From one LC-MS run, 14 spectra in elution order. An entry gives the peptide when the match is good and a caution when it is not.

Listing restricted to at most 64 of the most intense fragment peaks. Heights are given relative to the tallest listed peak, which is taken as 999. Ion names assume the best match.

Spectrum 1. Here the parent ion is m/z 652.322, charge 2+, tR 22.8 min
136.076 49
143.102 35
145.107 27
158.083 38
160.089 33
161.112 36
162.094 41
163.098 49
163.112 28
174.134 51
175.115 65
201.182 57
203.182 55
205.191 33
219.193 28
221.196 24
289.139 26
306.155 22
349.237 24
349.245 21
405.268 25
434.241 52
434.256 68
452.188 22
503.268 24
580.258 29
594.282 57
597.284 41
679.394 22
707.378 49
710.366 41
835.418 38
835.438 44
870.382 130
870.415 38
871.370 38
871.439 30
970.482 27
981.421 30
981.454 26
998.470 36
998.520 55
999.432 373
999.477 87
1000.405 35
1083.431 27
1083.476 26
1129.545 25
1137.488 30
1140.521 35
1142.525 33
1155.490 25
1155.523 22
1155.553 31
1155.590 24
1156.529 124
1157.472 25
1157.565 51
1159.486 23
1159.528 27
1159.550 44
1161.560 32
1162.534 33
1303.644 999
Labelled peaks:
- 136.076: immonium Y
- 306.155: y2
- 434.256: b1
- 452.188: y3-NH3
- 580.258: y4-NH3
- 594.282: b2
- 597.284: y4
- 707.378: b3
- 710.366: y5
- 835.438: b4
- 870.382: y6
- 981.454: b5-NH3
- 1129.545: b6
- 1303.644: prec
Likeliest peptide: [iTRAQ8plex]-EC[Carbamidomethyl]IQYMR (0.99)

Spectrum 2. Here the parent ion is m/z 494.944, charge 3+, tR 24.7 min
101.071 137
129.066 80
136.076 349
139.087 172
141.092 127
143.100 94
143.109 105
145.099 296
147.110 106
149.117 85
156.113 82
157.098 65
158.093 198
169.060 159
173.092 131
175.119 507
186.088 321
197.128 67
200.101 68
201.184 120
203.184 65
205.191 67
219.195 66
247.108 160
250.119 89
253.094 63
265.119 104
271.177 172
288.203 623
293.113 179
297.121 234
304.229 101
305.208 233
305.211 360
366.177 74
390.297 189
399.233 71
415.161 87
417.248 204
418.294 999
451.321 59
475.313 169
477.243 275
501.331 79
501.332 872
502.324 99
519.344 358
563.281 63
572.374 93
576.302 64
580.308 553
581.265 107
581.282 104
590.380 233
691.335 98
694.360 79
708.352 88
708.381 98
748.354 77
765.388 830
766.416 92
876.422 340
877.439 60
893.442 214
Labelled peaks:
- 101.071: immonium Q
- 136.076: immonium Y
- 145.099: internal TA-CO
- 158.093: y1-NH3
- 173.092: internal TA
- 175.119: y1
- 186.088: internal QG
- 200.101: internal AQ
- 265.119: internal YE-CO
- 271.177: y2-NH3
- 288.203: y2
- 293.113: internal YE
- 305.211: whole tag
- 390.297: a1
- 399.233: y3-H2O
- 417.248: y3
- 418.294: b1
- 501.332: b2-H2O
- 519.344: b2
- 563.281: y4-NH3
- 572.374: b3-H2O
- 580.308: y4
- 590.380: b3
- 691.335: y5-NH3
- 748.354: y6-NH3
- 765.388: y6
- 876.422: y7-NH3
- 893.442: y7
Likeliest peptide: [iTRAQ8plex]-ITAQGQYELR (0.99)

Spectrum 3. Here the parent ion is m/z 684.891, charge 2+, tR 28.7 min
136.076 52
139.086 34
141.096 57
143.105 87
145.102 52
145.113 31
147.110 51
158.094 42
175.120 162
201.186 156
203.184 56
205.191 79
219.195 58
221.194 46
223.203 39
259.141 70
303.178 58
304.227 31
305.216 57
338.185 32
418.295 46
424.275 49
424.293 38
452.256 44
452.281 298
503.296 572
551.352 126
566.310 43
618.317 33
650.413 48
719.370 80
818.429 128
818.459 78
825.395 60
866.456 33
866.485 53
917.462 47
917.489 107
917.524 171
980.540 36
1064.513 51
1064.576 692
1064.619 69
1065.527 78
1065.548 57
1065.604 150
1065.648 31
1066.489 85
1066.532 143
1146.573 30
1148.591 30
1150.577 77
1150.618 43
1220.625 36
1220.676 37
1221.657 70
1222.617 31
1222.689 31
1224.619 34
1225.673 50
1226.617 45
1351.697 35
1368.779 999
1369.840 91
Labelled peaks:
- 158.094: y1-NH3
- 175.120: y1
- 259.141: y2-NH3
- 424.293: a1
- 452.281: b1
- 503.296: y5
- 551.352: b2
- 618.317: y6
- 650.413: b3
- 719.370: y7
- 818.429: y8
- 866.485: b5
- 917.489: y9
- 980.540: b7
- 1368.779: prec
Likeliest peptide: [iTRAQ8plex]-FVVTDGGITR (0.99)

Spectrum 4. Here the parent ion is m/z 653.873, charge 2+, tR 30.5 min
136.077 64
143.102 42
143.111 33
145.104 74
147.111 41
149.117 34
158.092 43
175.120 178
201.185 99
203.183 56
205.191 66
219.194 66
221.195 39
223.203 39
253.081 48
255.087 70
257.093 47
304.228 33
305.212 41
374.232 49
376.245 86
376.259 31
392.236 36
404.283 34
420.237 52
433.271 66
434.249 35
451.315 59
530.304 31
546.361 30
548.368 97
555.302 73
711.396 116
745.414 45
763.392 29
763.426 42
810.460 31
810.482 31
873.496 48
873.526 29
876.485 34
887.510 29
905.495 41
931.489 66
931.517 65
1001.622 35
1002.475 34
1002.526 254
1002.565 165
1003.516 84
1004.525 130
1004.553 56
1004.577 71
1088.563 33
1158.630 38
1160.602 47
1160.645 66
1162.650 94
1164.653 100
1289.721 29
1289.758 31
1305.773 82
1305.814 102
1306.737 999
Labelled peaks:
- 158.092: y1-NH3
- 175.120: y1
- 305.212: whole tag
- 434.249: b1
- 873.496: y7
- 873.526: b5
- 1306.737: prec
Likeliest peptide: [iTRAQ8plex]-ENVILQMR (0.60); or [iTRAQ8plex]-AGRRGAAMGR (0.10); or anything else (0.30)

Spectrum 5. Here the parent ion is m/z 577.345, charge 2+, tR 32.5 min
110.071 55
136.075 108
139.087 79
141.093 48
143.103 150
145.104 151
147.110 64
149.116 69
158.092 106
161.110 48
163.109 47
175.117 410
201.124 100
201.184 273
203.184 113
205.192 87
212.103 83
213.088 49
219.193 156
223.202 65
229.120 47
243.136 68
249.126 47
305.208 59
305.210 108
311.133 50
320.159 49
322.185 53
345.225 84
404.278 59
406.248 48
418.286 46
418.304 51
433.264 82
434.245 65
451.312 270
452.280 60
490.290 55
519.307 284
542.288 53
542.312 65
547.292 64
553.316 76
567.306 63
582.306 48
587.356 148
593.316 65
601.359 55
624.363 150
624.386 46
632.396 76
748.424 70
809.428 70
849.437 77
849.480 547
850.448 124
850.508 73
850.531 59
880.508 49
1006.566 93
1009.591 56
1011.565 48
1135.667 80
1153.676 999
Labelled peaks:
- 158.092: y1-NH3
- 175.117: y1
- 305.210: whole tag
- 553.316: b2
- 601.359: y5
- 624.363: b3
- 748.424: y6
- 850.531: b5
- 1153.676: prec
Likeliest peptide: [iTRAQ8plex]-TFAILER (0.90)

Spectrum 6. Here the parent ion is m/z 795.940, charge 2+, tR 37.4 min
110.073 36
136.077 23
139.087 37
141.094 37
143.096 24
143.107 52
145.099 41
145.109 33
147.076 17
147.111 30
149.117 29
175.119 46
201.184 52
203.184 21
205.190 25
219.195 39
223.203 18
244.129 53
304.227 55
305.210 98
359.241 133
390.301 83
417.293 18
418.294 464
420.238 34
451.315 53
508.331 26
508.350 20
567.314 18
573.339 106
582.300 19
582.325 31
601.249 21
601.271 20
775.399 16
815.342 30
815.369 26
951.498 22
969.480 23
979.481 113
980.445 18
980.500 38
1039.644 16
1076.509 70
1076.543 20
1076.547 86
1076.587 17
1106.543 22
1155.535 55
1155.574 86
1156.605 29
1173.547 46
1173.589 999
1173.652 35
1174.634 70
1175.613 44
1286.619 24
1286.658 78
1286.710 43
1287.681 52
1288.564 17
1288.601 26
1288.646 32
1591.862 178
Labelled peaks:
- 175.119: y1
- 359.241: y3
- 390.301: a1
- 418.294: b1
- 573.339: y5
- 775.399: y7
- 979.481: y9
- 1076.543: y10
- 1155.574: y11-H2O
- 1173.589: y11
Likeliest peptide: [iTRAQ8plex]-LPPGFSDVDALR (0.99)

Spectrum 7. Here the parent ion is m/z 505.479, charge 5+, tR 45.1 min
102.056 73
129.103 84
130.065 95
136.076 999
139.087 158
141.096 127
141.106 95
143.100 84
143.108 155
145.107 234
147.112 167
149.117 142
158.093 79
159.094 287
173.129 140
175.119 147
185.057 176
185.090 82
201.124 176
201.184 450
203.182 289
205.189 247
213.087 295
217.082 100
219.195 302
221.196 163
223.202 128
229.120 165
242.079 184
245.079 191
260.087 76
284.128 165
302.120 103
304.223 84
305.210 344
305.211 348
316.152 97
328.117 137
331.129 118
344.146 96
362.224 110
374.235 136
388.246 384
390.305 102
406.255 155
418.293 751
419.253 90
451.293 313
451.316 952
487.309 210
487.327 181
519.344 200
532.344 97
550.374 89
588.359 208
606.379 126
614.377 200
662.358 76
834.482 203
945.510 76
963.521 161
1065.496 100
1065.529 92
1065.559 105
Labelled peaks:
- 136.076: immonium Y
- 260.087: internal DSG
- 305.211: whole tag
- 406.255: b1
- 451.316: y1
- 519.344: b2
- 588.359: b3-H2O
- 606.379: b3
- 614.377: y2
- 834.482: b5
- 945.510: b6-H2O
- 963.521: b6
Likeliest peptide: [iTRAQ8plex]-TLSLDEVYLIDSGAQYK[iTRAQ8plex] (0.90)

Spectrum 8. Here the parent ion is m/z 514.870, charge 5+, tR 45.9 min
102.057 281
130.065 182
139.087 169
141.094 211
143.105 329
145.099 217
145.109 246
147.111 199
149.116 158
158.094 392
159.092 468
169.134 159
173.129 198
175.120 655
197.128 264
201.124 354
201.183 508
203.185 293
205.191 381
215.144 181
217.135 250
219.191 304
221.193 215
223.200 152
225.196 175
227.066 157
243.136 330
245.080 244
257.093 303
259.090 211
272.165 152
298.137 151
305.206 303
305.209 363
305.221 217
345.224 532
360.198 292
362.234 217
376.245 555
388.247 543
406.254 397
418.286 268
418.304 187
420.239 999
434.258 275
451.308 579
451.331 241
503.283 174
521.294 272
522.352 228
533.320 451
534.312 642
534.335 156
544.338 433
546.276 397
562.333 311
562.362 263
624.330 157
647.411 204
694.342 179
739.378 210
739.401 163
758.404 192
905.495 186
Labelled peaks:
- 305.209: whole tag
- 406.254: b1
- 451.308: y1
- 522.352: y2
- 534.312: b2
- 647.411: b3
- 905.495: b5
Likeliest peptide: [iTRAQ8plex]-TQLEELEDELQATEDAK[iTRAQ8plex] (0.90)

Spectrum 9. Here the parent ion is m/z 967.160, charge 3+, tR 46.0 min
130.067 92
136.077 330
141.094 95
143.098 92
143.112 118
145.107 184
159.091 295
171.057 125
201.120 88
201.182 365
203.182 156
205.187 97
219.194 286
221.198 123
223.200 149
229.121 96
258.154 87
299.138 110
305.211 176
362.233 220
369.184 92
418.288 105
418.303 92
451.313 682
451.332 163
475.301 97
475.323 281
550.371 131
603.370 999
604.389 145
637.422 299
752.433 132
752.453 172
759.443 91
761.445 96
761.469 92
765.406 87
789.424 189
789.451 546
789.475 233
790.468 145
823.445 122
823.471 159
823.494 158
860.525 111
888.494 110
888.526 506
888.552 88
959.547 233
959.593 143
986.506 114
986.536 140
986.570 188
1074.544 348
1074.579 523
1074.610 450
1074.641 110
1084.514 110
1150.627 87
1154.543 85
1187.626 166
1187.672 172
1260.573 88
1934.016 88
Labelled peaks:
- 136.077: immonium Y
- 159.091: immonium W
- 305.211: whole tag
- 362.233: b1
- 451.313: y1
- 475.323: b2
- 603.370: b3
- 637.422: y3
- 752.453: y4
- 789.451: b4
- 823.494: y5
- 860.525: a5
- 888.526: b5
- 959.547: b6
- 986.536: y6
- 1074.579: b7
- 1187.672: b8
Likeliest peptide: [iTRAQ8plex]-GLQWVADISSSGGSTYYADSVK[iTRAQ8plex] (0.90)

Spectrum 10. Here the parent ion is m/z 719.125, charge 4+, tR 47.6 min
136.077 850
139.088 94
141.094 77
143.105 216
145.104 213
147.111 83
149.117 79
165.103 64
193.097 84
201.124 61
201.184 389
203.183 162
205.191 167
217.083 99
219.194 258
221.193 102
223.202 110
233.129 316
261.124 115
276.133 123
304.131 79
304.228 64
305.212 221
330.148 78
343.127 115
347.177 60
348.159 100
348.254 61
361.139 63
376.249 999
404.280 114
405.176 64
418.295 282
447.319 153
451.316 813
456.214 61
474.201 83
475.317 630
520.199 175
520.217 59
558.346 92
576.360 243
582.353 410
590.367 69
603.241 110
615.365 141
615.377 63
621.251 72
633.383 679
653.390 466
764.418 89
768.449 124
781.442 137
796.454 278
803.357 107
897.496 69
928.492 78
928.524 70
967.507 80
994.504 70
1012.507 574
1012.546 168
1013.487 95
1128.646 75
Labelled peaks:
- 136.077: immonium Y
- 201.124: internal VT
- 217.083: internal TD
- 233.129: internal PY-CO
- 261.124: internal PY
- 276.133: internal FQ
- 305.212: whole tag
- 348.254: a1
- 376.249: b1
- 405.176: internal PYSG
- 447.319: a2
- 451.316: y1
- 475.317: b2
- 520.199: internal PYSGD
- 558.346: b3-H2O
- 576.360: b3
- 582.353: y2
- 615.377: b4-H2O
- 621.251: internal PYSGDT
- 633.383: b4
- 653.390: y3
- 764.418: y4-NH3
- 768.449: a5
- 781.442: y4
- 796.454: b5
- 897.496: b6
- 928.524: y5
- 994.504: b7-H2O
- 1012.507: b7
- 1128.646: y7
Likeliest peptide: [iTRAQ8plex]-AVTGYTDPYSGDTISLFQAMK[iTRAQ8plex] (0.99)

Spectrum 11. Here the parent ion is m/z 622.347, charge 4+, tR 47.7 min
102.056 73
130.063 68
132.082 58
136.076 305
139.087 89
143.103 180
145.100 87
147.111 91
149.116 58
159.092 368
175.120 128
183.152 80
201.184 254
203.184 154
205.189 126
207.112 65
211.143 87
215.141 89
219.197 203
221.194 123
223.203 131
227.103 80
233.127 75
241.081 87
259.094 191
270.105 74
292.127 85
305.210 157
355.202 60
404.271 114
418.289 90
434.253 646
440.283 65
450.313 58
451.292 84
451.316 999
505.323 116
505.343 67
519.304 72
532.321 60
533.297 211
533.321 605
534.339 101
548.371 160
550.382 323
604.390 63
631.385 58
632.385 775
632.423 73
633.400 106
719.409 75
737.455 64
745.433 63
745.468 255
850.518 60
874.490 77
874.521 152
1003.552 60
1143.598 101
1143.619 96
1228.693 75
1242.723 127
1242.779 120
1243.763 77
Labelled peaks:
- 102.056: immonium E
- 136.076: immonium Y
- 159.092: immonium W
- 292.127: internal YQ
- 305.210: whole tag
- 434.253: b1
- 451.316: y1
- 505.323: a2
- 533.321: b2
- 550.382: y2
- 604.390: a3
- 632.385: b3
- 745.468: b4
- 850.518: y4
- 874.521: b5
- 1003.552: b6
- 1143.619: b8-H2O
Likeliest peptide: [iTRAQ8plex]-EVVLEEGTIAYQNWVK[iTRAQ8plex] (0.99)

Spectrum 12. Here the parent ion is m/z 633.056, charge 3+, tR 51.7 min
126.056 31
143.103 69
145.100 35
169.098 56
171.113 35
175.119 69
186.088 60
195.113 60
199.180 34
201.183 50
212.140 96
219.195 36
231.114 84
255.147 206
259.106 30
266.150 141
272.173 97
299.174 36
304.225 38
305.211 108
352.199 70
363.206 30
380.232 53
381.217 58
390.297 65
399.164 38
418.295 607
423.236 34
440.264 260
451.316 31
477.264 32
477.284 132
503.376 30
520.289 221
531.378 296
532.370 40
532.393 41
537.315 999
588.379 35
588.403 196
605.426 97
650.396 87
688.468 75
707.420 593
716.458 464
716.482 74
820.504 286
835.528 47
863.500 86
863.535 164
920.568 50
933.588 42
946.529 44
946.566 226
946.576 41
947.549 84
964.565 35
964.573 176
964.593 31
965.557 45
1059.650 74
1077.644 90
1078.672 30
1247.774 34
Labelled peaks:
- 169.098: internal PA
- 171.113: internal LG
- 175.119: y1
- 186.088: internal GQ
- 195.113: internal PP
- 255.147: y2-NH3
- 266.150: internal PPA
- 272.173: y2
- 299.174: internal LGQ
- 305.211: whole tag
- 390.297: a1
- 418.295: b1
- 423.236: y4-NH3
- 440.264: y4
- 503.376: a2
- 520.289: y5-NH3
- 531.378: b2
- 537.315: y5
- 588.403: b3
- 650.396: y6
- 688.468: a4
- 707.420: y7
- 716.458: b4
- 820.504: y8
- 863.535: b5
- 933.588: y9
- 946.566: b6-H2O
- 947.549: b6-NH3
- 964.573: b6
- 1059.650: b7-H2O
- 1077.644: b7
- 1247.774: b9
Likeliest peptide: [iTRAQ8plex]-LLGQFTLIGIPPAPR (0.99)

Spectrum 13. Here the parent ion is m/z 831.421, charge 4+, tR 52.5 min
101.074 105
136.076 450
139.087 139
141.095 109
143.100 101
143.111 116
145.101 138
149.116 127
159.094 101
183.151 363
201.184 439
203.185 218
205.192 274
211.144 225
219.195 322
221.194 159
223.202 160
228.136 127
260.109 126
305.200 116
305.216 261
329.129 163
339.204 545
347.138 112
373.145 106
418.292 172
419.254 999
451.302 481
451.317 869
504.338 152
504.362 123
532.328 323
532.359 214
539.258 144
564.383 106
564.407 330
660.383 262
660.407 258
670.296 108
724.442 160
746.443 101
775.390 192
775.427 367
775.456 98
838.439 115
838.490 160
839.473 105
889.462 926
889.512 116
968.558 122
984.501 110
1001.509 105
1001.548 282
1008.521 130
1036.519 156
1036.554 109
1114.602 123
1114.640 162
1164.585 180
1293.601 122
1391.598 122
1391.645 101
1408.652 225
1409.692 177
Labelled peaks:
- 136.076: immonium Y
- 183.151: internal PI-CO
- 211.144: internal PI
- 260.109: internal QM
- 305.216: whole tag
- 329.129: internal QMS-H2O
- 339.204: internal PIQ
- 347.138: internal QMS
- 419.254: b1
- 451.317: y1
- 504.338: a2
- 564.407: y2
- 660.407: b3
- 724.442: y3
- 775.427: b4
- 838.490: y4
- 889.462: b5
- 984.501: y5-NH3
- 1001.548: y5
- 1036.519: b6
- 1114.640: y6
- 1164.585: b7
- 1391.645: b9-NH3
- 1408.652: b9
Likeliest peptide: [iTRAQ8plex]-NLQDNFQEDPIQMSMIIYNC[Carbamidomethyl]LK[iTRAQ8plex] (0.99)

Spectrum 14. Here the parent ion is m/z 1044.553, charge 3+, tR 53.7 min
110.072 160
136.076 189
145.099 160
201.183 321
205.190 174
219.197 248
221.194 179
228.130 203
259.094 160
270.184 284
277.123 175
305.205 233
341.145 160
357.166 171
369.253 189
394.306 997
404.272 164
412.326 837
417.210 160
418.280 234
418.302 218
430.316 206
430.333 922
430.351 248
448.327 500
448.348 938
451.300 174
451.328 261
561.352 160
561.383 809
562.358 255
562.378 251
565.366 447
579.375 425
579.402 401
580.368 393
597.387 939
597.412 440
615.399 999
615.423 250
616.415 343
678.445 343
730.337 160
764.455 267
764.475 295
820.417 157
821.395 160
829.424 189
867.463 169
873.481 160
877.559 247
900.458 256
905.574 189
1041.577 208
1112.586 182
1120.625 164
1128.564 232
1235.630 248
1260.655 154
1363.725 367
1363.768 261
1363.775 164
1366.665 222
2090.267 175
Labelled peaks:
- 418.302: b1
- 565.366: b2
- 678.445: y3
- 764.455: b4
- 877.559: b5
- 905.574: y5
- 1120.625: b8
Likeliest peptide: [iTRAQ8plex]-LFAQLAGDDMEVSATELMNILNK[iTRAQ8plex] (0.90)

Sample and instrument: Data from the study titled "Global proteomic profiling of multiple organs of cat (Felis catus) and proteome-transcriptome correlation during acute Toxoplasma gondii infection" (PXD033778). The material is from Felis catus. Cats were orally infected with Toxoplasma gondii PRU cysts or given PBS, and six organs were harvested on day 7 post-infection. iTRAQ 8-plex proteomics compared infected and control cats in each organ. Sample details: time: 7 days post-infection. Cleavage enzyme: trypsin. MS instrument: TripleTOF 5600.